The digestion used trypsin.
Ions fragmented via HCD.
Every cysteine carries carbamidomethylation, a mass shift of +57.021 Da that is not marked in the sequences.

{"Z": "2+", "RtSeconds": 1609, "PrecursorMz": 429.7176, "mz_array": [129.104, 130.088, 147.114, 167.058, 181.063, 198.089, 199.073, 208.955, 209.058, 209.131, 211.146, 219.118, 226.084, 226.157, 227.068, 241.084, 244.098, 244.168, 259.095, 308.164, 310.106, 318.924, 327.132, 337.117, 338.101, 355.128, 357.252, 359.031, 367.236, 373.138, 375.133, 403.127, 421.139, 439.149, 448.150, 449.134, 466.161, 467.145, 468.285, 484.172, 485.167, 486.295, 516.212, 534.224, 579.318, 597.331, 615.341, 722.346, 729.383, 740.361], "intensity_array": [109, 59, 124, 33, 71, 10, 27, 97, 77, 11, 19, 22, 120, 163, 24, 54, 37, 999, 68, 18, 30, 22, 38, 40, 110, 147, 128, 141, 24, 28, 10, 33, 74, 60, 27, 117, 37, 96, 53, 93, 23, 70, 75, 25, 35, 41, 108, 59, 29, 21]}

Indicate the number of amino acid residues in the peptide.
A total of 7 residues.

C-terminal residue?
Lysine (K)

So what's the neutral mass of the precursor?
A neutral mass of 857.421 Da follows from (m/z − 1.00728) × 2.

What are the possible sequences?
1. ENEQ[+0.9840]IPK | 0.99

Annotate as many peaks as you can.
ion	m/z
y1-H2O	129.104
y1-NH3	130.088
y1	147.114
IP internal	211.146
b2-H2O	226.084
y2-H2O	226.157
b2-NH3	227.068
EQ[+0.9840]-H2O internal	241.084
b2	244.098
y2	244.168
EQ[+0.9840] internal	259.095
b3-H2O	355.128
y3	357.252
b3	373.138
y4-H2O	468.285
b4-H2O	484.172
y4	486.295
y5-H2O	597.331
y5	615.341
y6	729.383

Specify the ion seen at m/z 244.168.
m/z 244.168 is assigned as y2, that is, the last 2 residues (PK), charge 1+.

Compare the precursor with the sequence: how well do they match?
The computed m/z is 429.7138; the error is therefore +8.8 ppm.

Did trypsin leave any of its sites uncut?
The peptide contains none.